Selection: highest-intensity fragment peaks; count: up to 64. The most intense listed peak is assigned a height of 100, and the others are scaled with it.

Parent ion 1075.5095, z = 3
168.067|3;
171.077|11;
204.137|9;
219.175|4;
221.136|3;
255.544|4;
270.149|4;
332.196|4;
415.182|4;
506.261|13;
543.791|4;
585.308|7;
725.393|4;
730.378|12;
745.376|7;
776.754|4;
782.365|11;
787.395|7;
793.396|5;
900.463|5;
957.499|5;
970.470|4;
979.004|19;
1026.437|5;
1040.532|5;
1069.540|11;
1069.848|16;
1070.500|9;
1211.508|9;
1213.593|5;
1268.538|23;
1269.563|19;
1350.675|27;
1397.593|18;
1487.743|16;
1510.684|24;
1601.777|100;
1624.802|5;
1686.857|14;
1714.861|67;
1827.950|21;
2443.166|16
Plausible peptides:
1. (cam)-MRLEKEIETYHNLLEGGQEDFESSGAGK, 40%
2. anything else, 60%
Matched peaks: [(1601.777, "b12"), (1714.861, "b13"), (1350.675, "b10"), (1510.684, "y15"), (1268.538, "y13"), (1827.950, "b14"), (979.004, "b15 2+"), (1397.593, "y14"), (1069.848, "precursor-NH3 3+"), (2443.166, "b20"), (1487.743, "b11"), (506.261, "y6"), (1069.540, "b8-NH3"), (782.365, "y8"), (204.137, "y2"), (1211.508, "y12"), (585.308, "b9-H2O 2+"), (1026.437, "y10"), (970.470, "b15-NH3 2+"), (332.196, "y4"), (543.791, "b8 2+")]

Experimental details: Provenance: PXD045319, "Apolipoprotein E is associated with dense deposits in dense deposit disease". The biological source of the sample is Homo sapiens. Digest: trypsin.